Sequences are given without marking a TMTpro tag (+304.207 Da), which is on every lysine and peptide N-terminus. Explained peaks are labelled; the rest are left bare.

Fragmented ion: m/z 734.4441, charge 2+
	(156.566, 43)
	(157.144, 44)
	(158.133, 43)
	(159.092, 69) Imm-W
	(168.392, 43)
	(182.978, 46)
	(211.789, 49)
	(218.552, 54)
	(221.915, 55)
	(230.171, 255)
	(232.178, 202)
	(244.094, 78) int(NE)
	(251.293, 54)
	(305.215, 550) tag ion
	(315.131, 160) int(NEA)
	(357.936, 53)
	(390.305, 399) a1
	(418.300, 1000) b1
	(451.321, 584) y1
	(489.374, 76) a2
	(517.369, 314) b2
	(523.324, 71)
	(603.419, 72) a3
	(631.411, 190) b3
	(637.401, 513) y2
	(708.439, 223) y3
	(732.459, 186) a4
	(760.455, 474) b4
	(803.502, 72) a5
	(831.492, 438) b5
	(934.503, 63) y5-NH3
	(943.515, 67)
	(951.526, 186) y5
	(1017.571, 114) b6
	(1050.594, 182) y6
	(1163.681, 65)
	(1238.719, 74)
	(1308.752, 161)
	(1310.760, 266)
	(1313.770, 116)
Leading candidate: LVNEAWK (99%)
Formula: C56[13C]14H112N12[15N]4O17
Mass error: -0.4 ppm
Explained intensity: 77%
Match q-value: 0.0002
Neutral mass: 1466.874 Da
Residues whose order the peaks leave open: none

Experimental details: Organism of origin: Mus musculus. Conditions of this sample: strain: Ts65Dn x B6C3F1 offspring; material: cerebral cortex synaptic fraction; extract: Triton-insoluble synaptic fraction. Proteolysis: trypsin. The mass spectrometer used for acquisition was Orbitrap Fusion.